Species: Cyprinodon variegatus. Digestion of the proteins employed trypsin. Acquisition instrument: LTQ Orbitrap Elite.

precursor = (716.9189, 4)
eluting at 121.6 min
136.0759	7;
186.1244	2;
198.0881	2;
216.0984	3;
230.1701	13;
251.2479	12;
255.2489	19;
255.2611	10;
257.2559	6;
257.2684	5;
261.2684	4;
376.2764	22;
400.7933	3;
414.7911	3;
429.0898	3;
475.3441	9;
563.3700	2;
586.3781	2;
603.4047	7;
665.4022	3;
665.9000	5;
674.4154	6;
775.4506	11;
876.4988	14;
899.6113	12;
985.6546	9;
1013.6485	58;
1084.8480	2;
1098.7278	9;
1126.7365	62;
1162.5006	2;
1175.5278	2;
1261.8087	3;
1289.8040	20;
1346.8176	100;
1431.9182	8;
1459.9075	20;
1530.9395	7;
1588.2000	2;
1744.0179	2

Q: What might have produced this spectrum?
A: (tmt)-K(tmt)AGIANLYGIAGSTNVTGDQVK(tmt), probability 0.99

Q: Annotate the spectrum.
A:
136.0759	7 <imm. Y>;
186.1244	2 <?>;
198.0881	2 <internal TN-H2O>;
216.0984	3 <internal TN>;
230.1701	13 <intact tag>;
251.2479	12 <?>;
255.2489	19 <?>;
255.2611	10 <?>;
257.2559	6 <?>;
257.2684	5 <?>;
261.2684	4 <?>;
376.2764	22 <y1>;
400.7933	3 <?>;
414.7911	3 <b4++>;
429.0898	3 <?>;
475.3441	9 <y2>;
563.3700	2 <?>;
586.3781	2 <y3-NH3>;
603.4047	7 <y3>;
665.4022	3 <b9-NH3++>;
665.9000	5 <?>;
674.4154	6 <?>;
775.4506	11 <y5>;
876.4988	14 <y6>;
899.6113	12 <b5>;
985.6546	9 <a6>;
1013.6485	58 <b6>;
1084.8480	2 <?>;
1098.7278	9 <?>;
1126.7365	62 <b7>;
1162.5006	2 <?>;
1175.5278	2 <?>;
1261.8087	3 <a8>;
1289.8040	20 <b8>;
1346.8176	100 <b9>;
1431.9182	8 <a10>;
1459.9075	20 <b10>;
1530.9395	7 <b11>;
1588.2000	2 <?>;
1744.0179	2 <?>

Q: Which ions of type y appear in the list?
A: y1, y2, y3, y5 and y6.

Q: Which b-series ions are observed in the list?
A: b4, b5, b6, b7, b8, b9, b10 and b11.

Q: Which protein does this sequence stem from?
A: Fructose-1,6-bisphosphatase 1 (A0A3Q2C6C7), residues 74 to 95; it is shared, with other genes numbering 1.

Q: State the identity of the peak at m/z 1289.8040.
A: Ion: b8. m/z: 1289.8040. Corresponds to the first 8 residues (KAGIANLY), charge 1+.